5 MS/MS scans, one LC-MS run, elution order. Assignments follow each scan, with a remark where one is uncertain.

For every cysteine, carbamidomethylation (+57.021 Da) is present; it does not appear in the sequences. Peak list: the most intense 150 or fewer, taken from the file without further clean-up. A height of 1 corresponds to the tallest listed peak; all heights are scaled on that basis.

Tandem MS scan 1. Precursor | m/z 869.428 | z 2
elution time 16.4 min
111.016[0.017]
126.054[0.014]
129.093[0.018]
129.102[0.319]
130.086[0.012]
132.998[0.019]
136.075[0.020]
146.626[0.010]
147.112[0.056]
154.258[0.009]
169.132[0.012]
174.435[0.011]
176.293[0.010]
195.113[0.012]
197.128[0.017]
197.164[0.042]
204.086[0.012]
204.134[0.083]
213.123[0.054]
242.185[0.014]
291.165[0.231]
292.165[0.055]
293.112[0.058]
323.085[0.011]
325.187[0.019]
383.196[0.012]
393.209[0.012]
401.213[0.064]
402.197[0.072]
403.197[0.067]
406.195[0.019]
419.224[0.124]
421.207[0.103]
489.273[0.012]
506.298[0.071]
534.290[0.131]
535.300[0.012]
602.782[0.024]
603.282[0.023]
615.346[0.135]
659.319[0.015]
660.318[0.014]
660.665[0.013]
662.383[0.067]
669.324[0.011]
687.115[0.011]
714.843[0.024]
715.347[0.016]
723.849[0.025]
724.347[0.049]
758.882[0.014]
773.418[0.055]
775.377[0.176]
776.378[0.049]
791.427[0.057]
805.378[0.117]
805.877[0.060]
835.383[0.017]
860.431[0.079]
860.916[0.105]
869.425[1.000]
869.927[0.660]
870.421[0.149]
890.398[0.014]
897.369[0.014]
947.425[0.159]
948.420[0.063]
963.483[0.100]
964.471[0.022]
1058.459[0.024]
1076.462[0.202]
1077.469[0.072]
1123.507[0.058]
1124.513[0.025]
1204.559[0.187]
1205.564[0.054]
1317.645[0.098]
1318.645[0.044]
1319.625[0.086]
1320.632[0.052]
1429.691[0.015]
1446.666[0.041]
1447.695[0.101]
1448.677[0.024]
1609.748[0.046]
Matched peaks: 129.102 = y1-H2O | 130.086 = y1-NH3 | 136.075 = immonium Y | 147.112 = y1 | 169.132 = internal PV-CO | 197.128 = internal PV | 204.134 = y2 | 242.185 = internal IK | 291.165 = y3 | 292.165 = b2 | 293.112 = internal YE | 325.187 = internal PVQ | 393.209 = a3 | 401.213 = y4-H2O | 402.197 = y4-NH3 | 406.195 = internal YEI | 419.224 = y4 | 421.207 = b3 | 506.298 = a4 | 534.290 = b4 | 602.782 = y11^2 | 603.282 = y11^2 isotope | 615.346 = y6 | 659.319 = y12^2 | 662.383 = b5 | 714.843 = y13-H2O^2 | 715.347 = y13-H2O^2 isotope | 723.849 = y13^2 | 724.347 = b12^2 | 773.418 = b6-H2O | 775.377 = y7 | 776.378 = y7 isotope | 791.427 = b6 | 805.378 = y14^2 | 805.877 = y14^2 isotope | 860.916 = precursor-NH3^2 | 869.425 = precursor^2 | 869.927 = precursor^2 isotope | 870.421 = precursor^2 2nd isotope | 890.398 = y8 | 947.425 = y9 | 948.420 = y9 isotope | 963.483 = b8 | 1058.459 = y10-H2O | 1076.462 = y10 | 1077.469 = y10 isotope | 1123.507 = b9 | 1124.513 = b9 isotope | 1204.559 = y11 | 1205.564 = y11 isotope | 1317.645 = y12 | 1318.645 = y12 isotope | 1319.625 = b11 | 1320.632 = b11 isotope | 1447.695 = b12 | 1609.748 = y14
Top hit: KYEIKEGDCPVQSGK
Match probability: 0.99
Backbone bonds with an ion: 13 of 14
Order taken from the database: P10-V11

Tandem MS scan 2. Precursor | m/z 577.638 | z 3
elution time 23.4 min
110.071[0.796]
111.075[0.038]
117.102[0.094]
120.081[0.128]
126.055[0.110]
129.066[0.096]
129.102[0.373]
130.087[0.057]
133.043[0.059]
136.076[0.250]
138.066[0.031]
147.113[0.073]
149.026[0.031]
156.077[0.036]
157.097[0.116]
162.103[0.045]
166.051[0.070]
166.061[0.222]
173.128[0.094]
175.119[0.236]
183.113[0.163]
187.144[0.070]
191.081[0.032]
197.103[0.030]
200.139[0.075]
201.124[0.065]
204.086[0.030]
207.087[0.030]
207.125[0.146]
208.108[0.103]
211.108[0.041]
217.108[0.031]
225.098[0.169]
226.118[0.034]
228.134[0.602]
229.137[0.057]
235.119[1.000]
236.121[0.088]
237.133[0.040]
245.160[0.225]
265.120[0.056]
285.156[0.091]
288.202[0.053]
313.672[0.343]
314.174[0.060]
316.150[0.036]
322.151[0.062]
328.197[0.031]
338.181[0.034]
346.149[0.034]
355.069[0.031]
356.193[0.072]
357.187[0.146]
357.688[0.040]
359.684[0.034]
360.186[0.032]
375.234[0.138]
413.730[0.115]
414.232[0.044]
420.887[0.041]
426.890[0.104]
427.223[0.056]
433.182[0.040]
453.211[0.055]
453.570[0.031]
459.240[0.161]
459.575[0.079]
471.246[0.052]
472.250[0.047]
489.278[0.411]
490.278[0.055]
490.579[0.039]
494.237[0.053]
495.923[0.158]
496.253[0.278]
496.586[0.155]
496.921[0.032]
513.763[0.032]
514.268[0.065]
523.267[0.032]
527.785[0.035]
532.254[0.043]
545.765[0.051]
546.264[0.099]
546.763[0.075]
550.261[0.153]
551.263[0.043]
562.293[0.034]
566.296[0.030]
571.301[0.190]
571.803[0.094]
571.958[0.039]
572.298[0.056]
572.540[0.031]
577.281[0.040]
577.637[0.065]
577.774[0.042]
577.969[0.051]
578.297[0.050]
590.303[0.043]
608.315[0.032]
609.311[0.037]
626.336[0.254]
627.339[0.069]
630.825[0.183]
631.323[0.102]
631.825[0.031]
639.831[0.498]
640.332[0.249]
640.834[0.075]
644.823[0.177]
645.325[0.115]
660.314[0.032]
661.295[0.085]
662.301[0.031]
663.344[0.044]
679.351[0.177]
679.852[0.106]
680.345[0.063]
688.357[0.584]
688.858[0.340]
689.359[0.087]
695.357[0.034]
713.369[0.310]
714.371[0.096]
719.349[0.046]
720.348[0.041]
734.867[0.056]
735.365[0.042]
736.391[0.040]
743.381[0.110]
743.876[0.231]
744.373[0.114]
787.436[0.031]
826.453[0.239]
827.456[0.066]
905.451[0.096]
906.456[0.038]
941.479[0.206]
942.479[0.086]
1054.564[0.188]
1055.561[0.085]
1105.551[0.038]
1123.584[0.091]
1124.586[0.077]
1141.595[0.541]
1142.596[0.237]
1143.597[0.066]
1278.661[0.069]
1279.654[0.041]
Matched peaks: 110.071 = immonium H | 111.075 = immonium H isotope | 129.066 = b2 | 129.102 = internal GV-CO | 157.097 = internal GV | 173.128 = internal SL-CO | 175.119 = y1 | 183.113 = internal SL-H2O | 197.103 = internal HS-CO | 200.139 = a3 | 201.124 = internal SL | 207.087 = internal HS-H2O | 207.125 = internal PH-CO | 225.098 = internal HS | 226.118 = internal QP | 228.134 = b3 | 229.137 = b3 isotope | 235.119 = internal PH | 236.121 = internal PH isotope | 285.156 = internal GVQ | 288.202 = y2 | 313.672 = y5^2 | 314.174 = y5^2 isotope | 316.150 = internal SLD | 322.151 = internal PHS | 328.197 = a4 | 338.181 = b4-H2O | 356.193 = b4 | 357.187 = y6^2 | 357.688 = y6^2 isotope | 375.234 = y3 | 413.730 = y7^2 | 414.232 = y7^2 isotope | 453.211 = internal HSLD | 471.246 = y8^2 | 489.278 = y4 | 490.278 = y4 isotope | 527.785 = y9^2 | 550.261 = internal PHSLD | 551.263 = internal PHSLD isotope | 562.293 = y10-H2O^2 | 571.301 = y10^2 | 571.803 = y10^2 isotope | 571.958 = precursor-NH3^3 | 572.298 = precursor-NH3^3 isotope | 577.637 = precursor^3 | 577.969 = precursor^3 isotope | 590.303 = b6 | 609.311 = y5-NH3 | 626.336 = y5 | 627.339 = y5 isotope | 630.825 = y11-H2O^2 | 631.323 = y11-H2O^2 isotope | 631.825 = y11-H2O^2 2nd isotope | 639.831 = y11^2 | 640.332 = y11^2 isotope | 640.834 = y11^2 2nd isotope | 660.314 = b7-NH3 | 663.344 = internal PHSLDL | 679.351 = y12-H2O^2 | 679.852 = y12-H2O^2 isotope | 688.357 = y12^2 | 688.858 = y12^2 isotope | 689.359 = y12^2 2nd isotope | 695.357 = y6-H2O | 713.369 = y6 | 714.371 = y6 isotope | 743.381 = y13-H2O^2 | 743.876 = y13-NH3^2 | 744.373 = y13-NH3^2 isotope | 826.453 = y7 | 827.456 = y7 isotope | 905.451 = b9 | 906.456 = b9 isotope | 941.479 = y8 | 942.479 = y8 isotope | 1054.564 = y9 | 1055.561 = y9 isotope | 1123.584 = y10-H2O | 1124.586 = y10-H2O isotope | 1141.595 = y10 | 1142.596 = y10 isotope | 1143.597 = y10 2nd isotope | 1278.661 = y11 | 1279.654 = y11 isotope
Top hit: AGVQPHSLDLSHNSLR
Match probability: 0.99
Backbone bonds with an ion: 14 of 15
Order taken from the database: A1-G2

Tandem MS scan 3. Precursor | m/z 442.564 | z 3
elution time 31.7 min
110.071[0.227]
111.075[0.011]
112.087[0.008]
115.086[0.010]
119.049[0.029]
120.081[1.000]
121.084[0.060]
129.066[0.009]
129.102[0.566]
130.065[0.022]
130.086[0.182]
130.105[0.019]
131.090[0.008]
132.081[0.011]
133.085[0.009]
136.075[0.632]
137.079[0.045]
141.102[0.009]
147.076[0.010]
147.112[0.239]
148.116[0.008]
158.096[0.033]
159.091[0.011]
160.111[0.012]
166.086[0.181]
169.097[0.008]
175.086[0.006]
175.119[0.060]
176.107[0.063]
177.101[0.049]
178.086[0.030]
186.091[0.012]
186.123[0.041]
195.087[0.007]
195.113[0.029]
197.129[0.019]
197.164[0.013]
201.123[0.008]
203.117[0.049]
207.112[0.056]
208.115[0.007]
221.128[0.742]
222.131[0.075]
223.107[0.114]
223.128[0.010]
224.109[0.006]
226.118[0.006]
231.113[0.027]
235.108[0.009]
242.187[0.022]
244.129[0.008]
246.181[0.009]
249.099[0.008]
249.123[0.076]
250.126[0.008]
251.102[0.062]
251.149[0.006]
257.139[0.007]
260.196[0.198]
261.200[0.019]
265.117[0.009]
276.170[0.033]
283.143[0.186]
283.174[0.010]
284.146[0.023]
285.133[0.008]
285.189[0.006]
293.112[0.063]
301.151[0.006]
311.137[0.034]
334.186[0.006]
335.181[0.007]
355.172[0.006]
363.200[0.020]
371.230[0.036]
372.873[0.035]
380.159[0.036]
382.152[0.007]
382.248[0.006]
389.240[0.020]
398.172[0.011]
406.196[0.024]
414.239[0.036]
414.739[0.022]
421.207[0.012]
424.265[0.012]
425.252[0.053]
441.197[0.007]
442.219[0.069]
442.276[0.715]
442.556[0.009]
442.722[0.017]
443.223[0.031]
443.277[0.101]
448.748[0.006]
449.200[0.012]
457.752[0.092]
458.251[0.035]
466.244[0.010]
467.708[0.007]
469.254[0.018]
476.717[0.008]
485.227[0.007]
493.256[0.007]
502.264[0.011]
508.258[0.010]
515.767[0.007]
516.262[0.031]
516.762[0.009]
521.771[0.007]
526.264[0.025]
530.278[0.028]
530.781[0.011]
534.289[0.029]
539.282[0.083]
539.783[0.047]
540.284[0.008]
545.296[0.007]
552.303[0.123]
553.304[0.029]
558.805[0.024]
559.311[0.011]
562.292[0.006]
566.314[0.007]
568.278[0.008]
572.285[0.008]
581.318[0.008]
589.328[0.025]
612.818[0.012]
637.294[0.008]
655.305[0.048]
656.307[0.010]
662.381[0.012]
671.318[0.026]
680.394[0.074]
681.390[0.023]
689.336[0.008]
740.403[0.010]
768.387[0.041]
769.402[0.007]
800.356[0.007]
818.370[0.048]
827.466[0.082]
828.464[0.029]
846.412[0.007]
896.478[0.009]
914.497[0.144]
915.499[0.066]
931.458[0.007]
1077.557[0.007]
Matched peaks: 120.081 = immonium F | 121.084 = immonium F isotope | 129.102 = y1-H2O | 130.086 = y1-NH3 | 130.105 = y1-H2O isotope | 131.090 = y1-NH3 isotope | 136.075 = immonium Y | 137.079 = immonium Y isotope | 147.112 = y1 | 148.116 = y1 isotope | 207.112 = internal SF-CO | 208.115 = internal SF-CO isotope | 221.128 = a2 | 222.131 = a2 isotope | 223.107 = internal YS-CO | 224.109 = internal YS-CO isotope | 231.113 = b2-H2O | 235.108 = internal SF | 242.187 = y2-H2O | 249.123 = b2 | 250.126 = b2 isotope | 251.102 = internal YS | 260.196 = y2 | 261.200 = y2 isotope | 265.117 = internal YE-CO | 276.170 = internal FK | 283.143 = internal FY-CO | 284.146 = internal FY-CO isotope | 293.112 = internal YE | 311.137 = internal FY | 363.200 = internal SFK | 371.230 = y3-H2O | 380.159 = internal FYS-H2O | 389.240 = y3 | 398.172 = internal FYS | 406.196 = internal YEI | 414.239 = y6^2 | 414.739 = y6^2 isotope | 421.207 = internal KYE | 448.748 = y7-H2O^2 | 457.752 = y7^2 | 458.251 = y7^2 isotope | 526.264 = internal YSFK | 530.278 = y8-H2O^2 | 530.781 = y8-H2O^2 isotope | 534.289 = y4-H2O | 539.282 = y8^2 | 539.783 = y8^2 isotope | 540.284 = y8^2 2nd isotope | 552.303 = y4 | 553.304 = y4 isotope | 568.278 = internal FKYE | 612.818 = y9^2 | 662.381 = y5-H2O | 680.394 = y5 | 827.466 = y6 | 828.464 = y6 isotope | 896.478 = y7-H2O | 914.497 = y7 | 915.499 = y7 isotope | 1077.557 = y8
Top hit: TFYSFKYEIK
Match probability: 0.99
Backbone bonds with an ion: 9 of 9
Order taken from the database: none

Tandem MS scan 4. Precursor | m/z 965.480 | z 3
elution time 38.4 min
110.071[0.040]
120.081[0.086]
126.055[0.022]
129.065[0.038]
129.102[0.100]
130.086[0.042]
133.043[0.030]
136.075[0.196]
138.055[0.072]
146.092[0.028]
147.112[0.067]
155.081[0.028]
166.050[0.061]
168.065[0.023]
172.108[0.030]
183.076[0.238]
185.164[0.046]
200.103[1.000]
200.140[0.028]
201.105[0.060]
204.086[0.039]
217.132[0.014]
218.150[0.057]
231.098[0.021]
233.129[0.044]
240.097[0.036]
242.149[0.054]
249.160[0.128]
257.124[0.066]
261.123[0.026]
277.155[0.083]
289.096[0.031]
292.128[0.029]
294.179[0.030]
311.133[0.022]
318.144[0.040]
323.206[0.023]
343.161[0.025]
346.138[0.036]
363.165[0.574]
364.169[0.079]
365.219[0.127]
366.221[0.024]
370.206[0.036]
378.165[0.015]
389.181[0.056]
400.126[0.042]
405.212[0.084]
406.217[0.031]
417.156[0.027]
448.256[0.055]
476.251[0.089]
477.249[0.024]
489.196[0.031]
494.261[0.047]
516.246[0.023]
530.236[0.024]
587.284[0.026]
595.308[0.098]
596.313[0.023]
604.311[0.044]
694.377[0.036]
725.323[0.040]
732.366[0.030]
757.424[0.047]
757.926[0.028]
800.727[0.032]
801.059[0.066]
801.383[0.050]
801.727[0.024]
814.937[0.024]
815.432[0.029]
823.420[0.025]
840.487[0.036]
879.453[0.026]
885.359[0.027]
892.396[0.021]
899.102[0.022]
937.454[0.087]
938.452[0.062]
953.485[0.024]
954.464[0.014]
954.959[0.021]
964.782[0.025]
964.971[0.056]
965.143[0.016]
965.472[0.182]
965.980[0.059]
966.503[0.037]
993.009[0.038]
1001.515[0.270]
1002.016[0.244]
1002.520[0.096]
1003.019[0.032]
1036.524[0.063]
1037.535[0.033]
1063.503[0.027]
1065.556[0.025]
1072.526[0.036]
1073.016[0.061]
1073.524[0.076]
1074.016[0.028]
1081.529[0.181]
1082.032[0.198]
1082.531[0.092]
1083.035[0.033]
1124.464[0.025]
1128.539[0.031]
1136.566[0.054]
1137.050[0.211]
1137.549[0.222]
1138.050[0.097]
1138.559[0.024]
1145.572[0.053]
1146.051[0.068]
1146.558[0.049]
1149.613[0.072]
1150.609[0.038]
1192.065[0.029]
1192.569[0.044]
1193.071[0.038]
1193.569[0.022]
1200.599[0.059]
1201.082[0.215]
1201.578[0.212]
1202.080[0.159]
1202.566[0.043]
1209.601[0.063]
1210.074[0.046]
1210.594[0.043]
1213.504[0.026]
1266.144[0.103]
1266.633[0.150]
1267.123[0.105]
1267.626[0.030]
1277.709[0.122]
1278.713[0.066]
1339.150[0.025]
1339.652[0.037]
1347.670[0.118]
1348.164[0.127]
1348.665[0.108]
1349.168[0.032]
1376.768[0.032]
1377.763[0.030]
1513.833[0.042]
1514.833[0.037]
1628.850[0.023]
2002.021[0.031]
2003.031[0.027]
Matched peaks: 110.071 = immonium H | 120.081 = immonium F | 129.102 = y1-H2O | 130.086 = y1-NH3 | 133.043 = immonium C(cam) | 136.075 = immonium Y | 147.112 = y1 | 172.108 = a2 | 183.076 = b2-NH3 | 200.103 = b2 | 200.140 = y2-H2O | 201.105 = b2 isotope | 218.150 = y2 | 231.098 = internal TE | 242.149 = internal LQ | 249.160 = internal YL-CO | 257.124 = internal QQ | 277.155 = internal YL | 289.096 = internal QC | 292.128 = internal QY | 343.161 = internal VNE | 346.138 = b3-NH3 | 363.165 = b3 | 364.169 = b3 isotope | 365.219 = y3 | 366.221 = y3 isotope | 370.206 = internal LQQ | 378.165 = internal TEF | 405.212 = internal QYL | 406.217 = internal QYL isotope | 417.156 = internal QQC | 448.256 = a4 | 476.251 = b4 | 477.249 = b4 isotope | 489.196 = internal PFED | 494.261 = y4 | 530.236 = internal LQQC | 587.284 = b5-NH3 | 595.308 = y5 | 596.313 = y5 isotope | 604.311 = b5 | 694.377 = y6 | 725.323 = internal PFEDHV | 732.366 = b6 | 757.424 = y13^2 | 757.926 = y13^2 isotope | 814.937 = y14^2 | 815.432 = y14^2 isotope | 823.420 = y7 | 879.453 = y15^2 | 892.396 = b7 | 937.454 = y8 | 938.452 = y8 isotope | 965.143 = precursor^3 | 965.472 = precursor^3 isotope | 993.009 = y17-NH3^2 | 1001.515 = y17^2 | 1002.016 = y17^2 isotope | 1002.520 = y17^2 2nd isotope | 1003.019 = y17^2 3rd isotope | 1036.524 = y9 | 1037.535 = y9 isotope | 1072.526 = y18-H2O^2 | 1073.016 = y18-NH3^2 | 1073.524 = y18-NH3^2 isotope | 1081.529 = y18^2 | 1082.032 = y18^2 isotope | 1082.531 = y18^2 2nd isotope | 1083.035 = y18^2 3rd isotope | 1136.566 = y19-H2O^2 | 1137.050 = y19-NH3^2 | 1137.549 = y19-NH3^2 isotope | 1138.050 = y19-NH3^2 2nd isotope | 1138.559 = y19-NH3^2 3rd isotope | 1145.572 = y19^2 | 1149.613 = y10 | 1150.609 = y10 isotope | 1192.065 = b20-NH3^2 | 1192.569 = b20-NH3^2 isotope | 1193.071 = b20-NH3^2 2nd isotope | 1193.569 = b20-NH3^2 3rd isotope | 1200.599 = b20^2 | 1201.082 = y20-NH3^2 | 1201.578 = y20-NH3^2 isotope | 1202.080 = y20-NH3^2 2nd isotope | 1209.601 = y20^2 | 1266.144 = y21^2 | 1277.709 = y11 | 1278.713 = y11 isotope | 1339.150 = y22-NH3^2 | 1339.652 = y22-NH3^2 isotope | 1347.670 = y22^2 | 1348.164 = y22^2 isotope | 1348.665 = y22^2 2nd isotope | 1349.168 = y22^2 3rd isotope | 1376.768 = y12 | 1377.763 = y12 isotope | 1513.833 = y13 | 1514.833 = y13 isotope | 1628.850 = y14 | 2002.021 = y17 | 2003.031 = y17 isotope
Top hit: AQYLQQCPFEDHVKLVNEVTEFAK as its M+1 isotope
Match probability: 0.90
Backbone bonds with an ion: 21 of 23
Order taken from the database: A1-Q2, P8-F9

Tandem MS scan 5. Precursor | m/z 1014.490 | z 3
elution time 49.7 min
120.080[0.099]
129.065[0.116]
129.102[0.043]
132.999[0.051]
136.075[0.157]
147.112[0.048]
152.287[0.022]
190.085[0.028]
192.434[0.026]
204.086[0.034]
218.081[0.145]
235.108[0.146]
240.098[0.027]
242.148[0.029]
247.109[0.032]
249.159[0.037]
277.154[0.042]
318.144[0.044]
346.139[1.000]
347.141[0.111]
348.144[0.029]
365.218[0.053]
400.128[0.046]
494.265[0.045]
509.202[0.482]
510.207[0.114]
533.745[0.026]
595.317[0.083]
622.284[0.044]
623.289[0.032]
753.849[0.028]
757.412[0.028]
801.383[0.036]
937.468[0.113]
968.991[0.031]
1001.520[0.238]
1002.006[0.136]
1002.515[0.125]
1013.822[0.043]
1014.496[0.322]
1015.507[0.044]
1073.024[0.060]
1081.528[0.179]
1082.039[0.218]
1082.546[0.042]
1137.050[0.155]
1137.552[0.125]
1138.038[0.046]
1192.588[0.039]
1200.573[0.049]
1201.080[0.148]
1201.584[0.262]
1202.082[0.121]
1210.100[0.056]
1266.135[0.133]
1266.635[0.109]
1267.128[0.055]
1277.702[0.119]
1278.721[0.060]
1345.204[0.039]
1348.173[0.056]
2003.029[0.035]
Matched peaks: 120.080 = immonium F | 129.102 = y1-H2O | 136.075 = immonium Y | 147.112 = y1 | 365.218 = y3 | 494.265 = y4 | 595.317 = y5 | 757.412 = y13^2 | 937.468 = y8 | 1001.520 = y17^2 | 1014.496 = precursor^3 | 1073.024 = y18-NH3^2 | 1081.528 = y18^2 | 1082.039 = y18^2 isotope | 1082.546 = y18^2 2nd isotope | 1137.050 = y19-H2O^2 | 1137.552 = y19-H2O^2 isotope | 1201.080 = y20-H2O^2 | 1201.584 = y20-NH3^2 | 1202.082 = y20-NH3^2 isotope | 1210.100 = y20^2 | 1277.702 = y11 | 1348.173 = y22^2
Top hit: FAQYLQQ(deam)CPFEDHVKLVNEVTEFAK
Match probability: 0.35
Other contenders: FAQYLQ(deam)QCPFEDHVKLVNEVTEFAK (0.30); FAQYLQQCPFEDHVKLVNEVTEFAK as its M+1 isotope (0.15); FAQ(deam)YLQQCPFEDHVKLVNEVTEFAK (0.10)

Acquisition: Biological source: Homo sapiens. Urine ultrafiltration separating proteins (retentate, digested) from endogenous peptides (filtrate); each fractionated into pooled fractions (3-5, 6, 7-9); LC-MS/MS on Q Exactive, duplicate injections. Recorded for this sample: material: urine; clinical group: healthy; extract: protein fraction (ultrafiltration retentate, digested); fraction: fraction 7-9; method: LC-MS/MS, Q Exactive. Note that fragmentation was by HCD.